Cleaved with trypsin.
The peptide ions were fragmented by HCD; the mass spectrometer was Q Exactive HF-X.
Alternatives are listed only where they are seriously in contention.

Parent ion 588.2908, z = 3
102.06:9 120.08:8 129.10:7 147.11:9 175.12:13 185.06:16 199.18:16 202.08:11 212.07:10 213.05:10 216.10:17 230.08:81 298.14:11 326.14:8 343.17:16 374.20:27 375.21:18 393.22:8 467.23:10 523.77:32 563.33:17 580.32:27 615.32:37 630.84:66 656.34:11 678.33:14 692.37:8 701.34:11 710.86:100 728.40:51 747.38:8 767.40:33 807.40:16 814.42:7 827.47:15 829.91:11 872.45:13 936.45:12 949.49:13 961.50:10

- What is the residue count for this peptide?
  15 residues.

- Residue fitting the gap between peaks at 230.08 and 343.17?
  The residue mass of leucine or isoleucine (L/I) is 113.08, which matches the gap of 113.09.

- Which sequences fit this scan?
  DNIC[Carbamidomethyl]TIIADSAERER 99%

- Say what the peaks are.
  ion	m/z
imm. E	102.06
y1	175.12
a2	202.08
b2-H2O	212.07
b2-NH3	213.05
b2	230.08
b3-NH3	326.14
b3	343.17
y6(2+)	374.20
y8(2+)	467.23
y9(2+)	523.77
y10(2+)	580.32
y11(2+)	630.84
y12(2+)	710.86
y6	747.38
y13(2+)	767.40